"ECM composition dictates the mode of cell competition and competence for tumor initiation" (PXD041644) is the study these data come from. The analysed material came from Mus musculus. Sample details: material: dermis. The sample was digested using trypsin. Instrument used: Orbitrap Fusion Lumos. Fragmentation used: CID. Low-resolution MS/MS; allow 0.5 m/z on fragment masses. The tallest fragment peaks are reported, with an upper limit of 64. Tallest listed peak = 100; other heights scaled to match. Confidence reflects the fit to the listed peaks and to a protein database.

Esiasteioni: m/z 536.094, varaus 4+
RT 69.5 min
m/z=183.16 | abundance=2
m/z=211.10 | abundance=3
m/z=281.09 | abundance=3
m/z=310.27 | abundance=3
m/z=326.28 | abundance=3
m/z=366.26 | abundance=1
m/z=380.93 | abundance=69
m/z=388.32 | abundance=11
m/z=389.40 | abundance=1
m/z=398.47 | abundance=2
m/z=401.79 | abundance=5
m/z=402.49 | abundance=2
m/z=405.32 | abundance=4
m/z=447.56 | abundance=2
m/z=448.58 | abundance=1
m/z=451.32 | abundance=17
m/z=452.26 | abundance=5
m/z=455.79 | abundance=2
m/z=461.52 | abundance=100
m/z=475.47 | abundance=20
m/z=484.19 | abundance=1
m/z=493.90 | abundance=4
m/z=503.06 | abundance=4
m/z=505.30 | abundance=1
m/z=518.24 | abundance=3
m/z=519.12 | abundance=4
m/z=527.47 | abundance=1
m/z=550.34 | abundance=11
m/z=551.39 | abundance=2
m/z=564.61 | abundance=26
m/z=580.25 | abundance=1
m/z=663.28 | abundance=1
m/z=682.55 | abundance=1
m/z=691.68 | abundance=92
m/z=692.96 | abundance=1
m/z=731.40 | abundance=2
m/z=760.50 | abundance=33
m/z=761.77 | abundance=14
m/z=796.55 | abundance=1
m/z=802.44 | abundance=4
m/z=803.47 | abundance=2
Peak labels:
| m/z | ion |
|---|---|
| 451.32 | y1 |
| 550.34 | y2 |
| 760.50 | y4 |
| 380.93 | y4++ |
| 731.40 | b4 |
| 802.44 | b5 |
| 401.79 | b5++ |
| 475.47 | b6++ |
| 691.68 | b7++ |
| 761.77 | y8-H2O++ |
| 452.26 | y1 13C |
| 551.39 | y2 13C |
| 803.47 | b5 13C |
Interpretation: (tmtpro)-ISPEAFK(tmtpro)PLVK(tmtpro)
Assignment confidence: 99%
Modified residues: a TMTpro tag on the N-terminus, a TMTpro tag on K7 and a TMTpro tag on K11 | Formula: C83[13C]21H172N16[15N]6O24 | Share of listed intensity explained: 59% | Cleavages seen: 6 of 10 | Protein: Decorin (Dcn, P28654) | Residues: 115-125 | Species: Mus musculus | Stretches of unproven order: I1-E4, P8-L9